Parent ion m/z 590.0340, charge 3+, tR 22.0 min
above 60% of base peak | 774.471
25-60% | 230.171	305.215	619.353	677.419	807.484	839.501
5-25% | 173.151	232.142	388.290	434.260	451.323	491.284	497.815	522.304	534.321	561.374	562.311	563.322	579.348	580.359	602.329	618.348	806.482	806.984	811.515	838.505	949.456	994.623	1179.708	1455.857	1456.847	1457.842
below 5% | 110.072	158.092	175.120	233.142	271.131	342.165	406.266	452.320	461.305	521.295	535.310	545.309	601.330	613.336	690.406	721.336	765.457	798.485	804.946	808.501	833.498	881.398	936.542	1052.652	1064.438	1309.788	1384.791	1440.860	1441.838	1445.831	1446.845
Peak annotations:
  305.215 intact tag
  406.266 a1
  434.260 b1
  451.323 y1
  491.284 b2
  497.815 b4++
  534.321 a3
  561.374 internal GAK[TMTpro]
  677.419 y3
  774.471 y4
  994.623 b4
Sequences that fit:
#1 [TMTpro]-EGAK[TMTpro]PPEK[TMTpro]: 99%
Modified residues: a TMTpro tag on the N-terminus, a TMTpro tag on K4 and a TMTpro tag on K8; Formula: C61[13C]21H137N13[15N]6O22; Error: +5.1 ppm; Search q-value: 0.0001; Protein's organism: Mus musculus; Measured neutral mass: 1767.080 Da; Order not fixed by the main ion series: A3-K4, P6-E7

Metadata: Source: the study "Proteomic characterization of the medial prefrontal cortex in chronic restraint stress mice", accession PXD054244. In terms of species, the sample is from Mus musculus. Digested with trypsin. Which instrument? Orbitrap Fusion Lumos.